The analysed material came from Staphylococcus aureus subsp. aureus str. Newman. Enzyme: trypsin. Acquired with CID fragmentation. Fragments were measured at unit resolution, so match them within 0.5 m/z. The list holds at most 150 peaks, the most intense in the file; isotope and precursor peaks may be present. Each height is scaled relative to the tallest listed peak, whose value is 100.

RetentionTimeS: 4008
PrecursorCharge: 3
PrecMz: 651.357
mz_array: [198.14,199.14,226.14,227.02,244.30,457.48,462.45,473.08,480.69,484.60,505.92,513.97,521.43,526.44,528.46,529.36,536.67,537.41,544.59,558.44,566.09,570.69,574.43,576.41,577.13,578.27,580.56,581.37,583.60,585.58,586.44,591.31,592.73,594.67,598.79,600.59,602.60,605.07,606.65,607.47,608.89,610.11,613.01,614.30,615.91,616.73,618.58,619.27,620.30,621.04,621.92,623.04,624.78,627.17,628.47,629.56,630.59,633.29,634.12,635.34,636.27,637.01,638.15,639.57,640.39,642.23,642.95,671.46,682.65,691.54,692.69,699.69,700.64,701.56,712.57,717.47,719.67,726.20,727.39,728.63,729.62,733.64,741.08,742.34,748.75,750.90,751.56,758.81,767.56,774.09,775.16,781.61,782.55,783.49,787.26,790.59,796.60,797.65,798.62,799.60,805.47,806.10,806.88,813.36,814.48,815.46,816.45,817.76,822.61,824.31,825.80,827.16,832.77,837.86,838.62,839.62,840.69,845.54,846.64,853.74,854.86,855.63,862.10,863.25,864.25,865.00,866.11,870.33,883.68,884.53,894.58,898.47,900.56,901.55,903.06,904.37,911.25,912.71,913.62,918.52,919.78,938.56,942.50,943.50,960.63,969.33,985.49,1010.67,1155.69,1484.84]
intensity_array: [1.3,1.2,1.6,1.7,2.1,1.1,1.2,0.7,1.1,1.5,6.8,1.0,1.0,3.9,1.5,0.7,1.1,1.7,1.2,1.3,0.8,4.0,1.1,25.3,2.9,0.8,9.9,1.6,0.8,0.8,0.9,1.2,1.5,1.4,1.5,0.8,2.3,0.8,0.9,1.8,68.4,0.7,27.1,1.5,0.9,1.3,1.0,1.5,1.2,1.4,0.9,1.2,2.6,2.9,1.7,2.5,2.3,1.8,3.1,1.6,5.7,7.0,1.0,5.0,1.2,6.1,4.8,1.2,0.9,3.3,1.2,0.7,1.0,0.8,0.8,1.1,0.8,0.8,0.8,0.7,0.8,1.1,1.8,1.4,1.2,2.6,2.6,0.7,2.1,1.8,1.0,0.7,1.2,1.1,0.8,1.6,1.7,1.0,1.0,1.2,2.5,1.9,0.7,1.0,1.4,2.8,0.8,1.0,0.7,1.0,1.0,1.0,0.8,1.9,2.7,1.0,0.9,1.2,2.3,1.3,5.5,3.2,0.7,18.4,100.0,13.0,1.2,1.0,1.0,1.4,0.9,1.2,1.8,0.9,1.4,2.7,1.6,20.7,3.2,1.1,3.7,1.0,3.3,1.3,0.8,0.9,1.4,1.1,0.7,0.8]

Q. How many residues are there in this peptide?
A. Number of residues: 17.

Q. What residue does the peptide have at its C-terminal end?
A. Lysine, symbol K.

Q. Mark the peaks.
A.
mz,ion
244.30,y2
505.92,y9++
576.41,y15+++
577.13,b10++
608.89,y16+++
627.17,y11++
691.54,y12-H2O++
750.90,y13++
805.47,b14++
815.46,y14++
864.25,y15++
912.71,y16++
942.50,b8
943.50,b8 M+1

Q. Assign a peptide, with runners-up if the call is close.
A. (+57.02)-APPETFIEPNKINTVPK
Conf.: 0.85
Runners-up: none found

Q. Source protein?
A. Ribonuclease J 1 (rnj1, Q99V09), residues 274 to 290.

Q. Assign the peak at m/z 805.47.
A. For m/z 805.47, the assignment is b14++: the first 14 residues (APPETFIEPNKINT), charge 2+.

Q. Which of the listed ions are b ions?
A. b8, b10 and b14.

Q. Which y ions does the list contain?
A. y2, y9, y11, y13, y14, y15 and y16.